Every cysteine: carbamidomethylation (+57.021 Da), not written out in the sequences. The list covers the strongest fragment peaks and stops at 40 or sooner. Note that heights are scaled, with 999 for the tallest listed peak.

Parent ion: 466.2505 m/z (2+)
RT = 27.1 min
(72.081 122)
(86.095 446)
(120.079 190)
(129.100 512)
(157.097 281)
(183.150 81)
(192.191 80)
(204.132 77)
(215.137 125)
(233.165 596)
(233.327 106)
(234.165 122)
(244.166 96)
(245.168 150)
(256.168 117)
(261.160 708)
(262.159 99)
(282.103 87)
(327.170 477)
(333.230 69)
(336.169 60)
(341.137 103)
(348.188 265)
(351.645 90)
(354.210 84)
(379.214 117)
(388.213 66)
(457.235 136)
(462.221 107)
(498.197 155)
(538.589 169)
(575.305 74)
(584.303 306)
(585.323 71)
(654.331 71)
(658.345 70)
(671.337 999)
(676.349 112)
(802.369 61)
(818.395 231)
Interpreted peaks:
244.17 → y2 +PK
584.30 → y5 +PDQ
671.34 → y6 +S
336.17 → y6^2+
818.40 → y7 +F
261.16 → b2 +LF
348.19 → b3 +S
129.10 → y1-H2O
327.17 → y6-H2O^2+
233.17 → a2
457.24 → precursor-H2O^2+
86.10 → Imm-L/I
120.08 → Imm-F
Sequence: LFSPDQPK
Chance of being right: 90%
Theoretical neutral mass: 930.4811 Da
Share of listed intensity explained: 64%
Backbone bonds with an ion: 4 of 7
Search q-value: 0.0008
Precursor neutral mass: 930.486 Da
Order not shown by the fragments: P4-Q6, P7-K8

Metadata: Derived from Morus alba. Sample conditions: material: suspension culture cells; extract: total protein, phenol extraction, tryptic digest; time: 24 h. Protease: trypsin. Acquisition: CID on 6550 iFunnel Q-TOF LC/MS.